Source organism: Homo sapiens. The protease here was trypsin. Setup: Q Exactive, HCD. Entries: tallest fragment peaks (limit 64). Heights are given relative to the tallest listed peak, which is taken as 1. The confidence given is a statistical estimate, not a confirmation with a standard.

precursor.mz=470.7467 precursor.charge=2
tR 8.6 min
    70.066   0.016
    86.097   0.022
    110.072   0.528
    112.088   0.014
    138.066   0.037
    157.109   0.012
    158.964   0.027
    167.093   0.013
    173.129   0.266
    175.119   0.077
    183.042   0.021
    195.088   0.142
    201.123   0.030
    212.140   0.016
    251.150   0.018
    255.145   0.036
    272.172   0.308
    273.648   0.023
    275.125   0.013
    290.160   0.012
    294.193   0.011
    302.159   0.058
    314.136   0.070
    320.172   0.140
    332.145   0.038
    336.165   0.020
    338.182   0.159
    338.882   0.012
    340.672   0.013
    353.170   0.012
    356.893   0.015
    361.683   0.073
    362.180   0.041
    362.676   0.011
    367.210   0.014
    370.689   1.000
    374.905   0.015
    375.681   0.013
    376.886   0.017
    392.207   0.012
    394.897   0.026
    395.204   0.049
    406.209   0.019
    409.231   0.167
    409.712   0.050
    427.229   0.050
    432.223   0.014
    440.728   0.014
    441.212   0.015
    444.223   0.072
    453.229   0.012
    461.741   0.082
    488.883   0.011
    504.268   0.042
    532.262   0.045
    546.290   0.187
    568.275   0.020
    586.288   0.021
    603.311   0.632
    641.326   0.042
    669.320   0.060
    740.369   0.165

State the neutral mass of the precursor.
The m/z less the proton mass (1.00728), all multiplied by 2, is 939.479 Da.

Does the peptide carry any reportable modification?
Nope.

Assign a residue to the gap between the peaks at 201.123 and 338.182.
Taking the difference yields 137.059, in agreement with histidine (H), residue mass 137.059.

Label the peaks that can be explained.
175.119 y1, 272.172 y2, 409.231 y3, 546.290 y4, 273.648 y4^2, 603.311 y5, 302.159 y5^2, 740.369 y6, 370.689 y6^2, 427.229 y7^2, 201.123 b2, 338.182 b3, 395.204 b4, 532.262 b5, 669.320 b6, 157.109 y1-18, 255.145 y2-17, 392.207 y3-17, 586.288 y5-17, 320.172 b3-18, 173.129 a2, 367.210 a4, 504.268 a5, 641.326 a6, 461.741 parent-18^2, 167.093 int HG-28, 195.088 int HG, 251.150 int LH, 275.125 int HH, 332.145 int HGH, 70.066 imm P, 86.097 imm L/I, 110.072 imm H, 112.088 imm R-17

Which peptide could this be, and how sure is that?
{"SLHGHHPR": 0.99}

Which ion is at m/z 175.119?
m/z 175.119 corresponds to y1, i.e. the last residue (R), charge 1+.